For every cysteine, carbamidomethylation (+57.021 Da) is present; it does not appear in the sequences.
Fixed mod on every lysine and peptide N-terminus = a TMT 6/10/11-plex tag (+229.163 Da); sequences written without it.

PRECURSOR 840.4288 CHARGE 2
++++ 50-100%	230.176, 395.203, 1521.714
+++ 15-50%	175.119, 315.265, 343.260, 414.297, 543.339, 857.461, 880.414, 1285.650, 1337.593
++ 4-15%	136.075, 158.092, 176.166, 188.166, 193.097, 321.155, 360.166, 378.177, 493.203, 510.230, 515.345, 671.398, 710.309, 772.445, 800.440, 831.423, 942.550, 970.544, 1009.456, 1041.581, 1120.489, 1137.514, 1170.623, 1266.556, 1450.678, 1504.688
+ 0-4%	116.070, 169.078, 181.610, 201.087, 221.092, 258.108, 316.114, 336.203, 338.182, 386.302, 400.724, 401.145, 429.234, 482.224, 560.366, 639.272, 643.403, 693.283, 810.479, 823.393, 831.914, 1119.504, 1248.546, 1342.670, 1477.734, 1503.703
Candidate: IAEQEGIAEDGYR (high)
Monoisotopic mass: 1678.8365 Da
Precursor mass error: +3.9 ppm
Explained intensity: 60%
Bond coverage: 12 of 12
Neutral mass: 1678.843 Da
Annotated peaks:
395.20	y3
1337.59	y12
857.46	b6
175.12	y1
543.34	b3
880.41	y8
1285.65	b10
800.44	b5
671.40	b4
510.23	y4
970.54	b7
1137.51	y10
1266.56	y11
136.08	imm(Y)
1041.58	b8
158.09	y1-NH3
942.55	a7
1009.46	y9
1170.62	b9
193.10	GY-CO internal
378.18	y3-NH3
710.31	y6
321.16	y2-NH3
493.20	y4-NH3
831.42	parent-H2O(2+)
1120.49	y10-NH3
1342.67	b11
831.91	parent-NH3(2+)
221.09	GY internal
201.09	AE internal
316.11	AED internal
1248.55	y11-H2O
639.27	y5
338.18	y2
1119.50	y10-H2O
258.11	EQ internal
823.39	y7
693.28	y6-NH3

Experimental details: The sample analysed here came from Escherichia coli. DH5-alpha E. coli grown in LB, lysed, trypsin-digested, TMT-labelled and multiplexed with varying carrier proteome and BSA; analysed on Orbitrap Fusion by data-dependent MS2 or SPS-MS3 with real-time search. Sample details: strain: DH5-alpha; material: cell lysate digest; medium: LB broth. Proteins were proteolysed with trypsin. Fragment spectra were generated by HCD and measured on Orbitrap Fusion.